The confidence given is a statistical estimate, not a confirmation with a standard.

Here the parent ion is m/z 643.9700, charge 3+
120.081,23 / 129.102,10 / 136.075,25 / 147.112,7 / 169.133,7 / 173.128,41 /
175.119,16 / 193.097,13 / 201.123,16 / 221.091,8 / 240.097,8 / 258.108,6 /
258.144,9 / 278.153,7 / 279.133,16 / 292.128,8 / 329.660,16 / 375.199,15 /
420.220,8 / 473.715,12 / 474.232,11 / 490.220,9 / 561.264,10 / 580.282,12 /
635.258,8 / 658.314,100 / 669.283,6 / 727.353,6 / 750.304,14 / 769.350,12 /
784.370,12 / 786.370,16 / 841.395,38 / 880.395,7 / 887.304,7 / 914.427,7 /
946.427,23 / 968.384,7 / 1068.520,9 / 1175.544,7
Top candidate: SLGYAYVNFQQPADAER with an M+1 precursor
Assignment confidence: about even, 45%
Competing matches: SLGYAYVN(deam)FQQPADAER, about even, 40%
Observed mass: 1928.888 Da (M+1 peak)
Matched peaks, assuming the first: 175.119 [y1], 375.199 [y3], 490.220 [y4], 561.264 [y5], 658.314 [y6], 329.660 [y6^2+], 786.370 [y7], 914.427 [y8], 1175.544 [y10], 201.123 [b2], 258.144 [b3], 769.350 [y7-NH3], 474.232 [b5-H2O], 173.128 [a2], 193.097 [int(GY-CO)], 221.091 [int(GY)], 258.108 [int(ADA)], 292.128 [int(GYA)], 120.081 [immonium F], 136.075 [immonium Y]

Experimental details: The origin of the sample is Homo sapiens. Protease used: trypsin. MS2 fragmentation method: HCD.